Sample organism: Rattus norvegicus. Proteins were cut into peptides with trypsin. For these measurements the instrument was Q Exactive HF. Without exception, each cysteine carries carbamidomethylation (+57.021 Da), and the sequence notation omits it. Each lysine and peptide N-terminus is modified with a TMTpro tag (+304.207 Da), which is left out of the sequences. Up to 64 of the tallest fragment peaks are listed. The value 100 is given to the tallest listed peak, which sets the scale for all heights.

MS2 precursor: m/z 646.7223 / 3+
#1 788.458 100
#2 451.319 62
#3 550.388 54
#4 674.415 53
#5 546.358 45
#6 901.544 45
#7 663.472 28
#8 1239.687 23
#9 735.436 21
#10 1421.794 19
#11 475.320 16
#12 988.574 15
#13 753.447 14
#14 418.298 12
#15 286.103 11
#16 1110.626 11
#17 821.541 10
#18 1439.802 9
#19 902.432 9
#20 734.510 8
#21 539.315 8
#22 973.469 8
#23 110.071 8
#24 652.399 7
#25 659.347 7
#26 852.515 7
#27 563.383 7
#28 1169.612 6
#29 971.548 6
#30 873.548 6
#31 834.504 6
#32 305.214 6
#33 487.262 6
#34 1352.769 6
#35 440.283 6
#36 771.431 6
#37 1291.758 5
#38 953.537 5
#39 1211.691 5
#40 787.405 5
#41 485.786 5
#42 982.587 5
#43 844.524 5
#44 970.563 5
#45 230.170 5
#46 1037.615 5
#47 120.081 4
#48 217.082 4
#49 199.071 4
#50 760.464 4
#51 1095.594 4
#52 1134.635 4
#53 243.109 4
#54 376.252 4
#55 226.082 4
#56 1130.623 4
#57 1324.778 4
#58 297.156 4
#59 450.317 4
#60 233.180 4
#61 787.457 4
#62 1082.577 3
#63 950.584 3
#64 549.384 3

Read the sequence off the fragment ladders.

Precursor m/z 646.7223 at 3+ works out to 1937.145 Da neutral mass.

y series, reading in from the C-terminus, initial value water plus a proton (19.018):
y1 451.319: +432.301 = K(+304.21)
y2 550.388: +99.069 = V
y3 663.472: +113.084 = L/I
y4 734.510: +71.038 = A
y5 821.541: +87.031 = S
y6 950.584: +129.043 = E
y7 1037.615: +87.031 = S
From the final y ion to the full peptide (MH+): 900.54 = a gap of unknown composition

b ions in order from the N-terminus, measured from a proton (1.007):
b1 418.298: +417.291 = L/I with the terminal +304.21
b2 475.320: +57.022 = G
b3 546.358: +71.038 = A
b4 674.415: +128.057 = Q
b5 788.458: +114.043 = N
b6 901.544: +113.086 = L/I
b7 988.574: +87.030 = S

The match is the peptide LGAQNLSESALVK. Its calculated mass is 1937.144 Da. Caveat: nothing in these steps tells L from I.

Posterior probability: 0.99
Peak annotations: 199.071 is int(SE-H2O), 217.082 is int(SE), 243.109 is int(QN), 305.214 is tag ion, 418.298 is b1, 451.319 is y1, 475.320 is b2, 546.358 is b3, 550.388 is y2, 663.472 is y3, 674.415 is b4, 734.510 is y4, 760.464 is a5, 771.431 is b5-NH3, 788.458 is b5, 821.541 is y5, 873.548 is a6, 901.544 is b6, 950.584 is y6, 970.563 is b7-H2O, 971.548 is b7-NH3, 988.574 is b7, 1037.615 is y7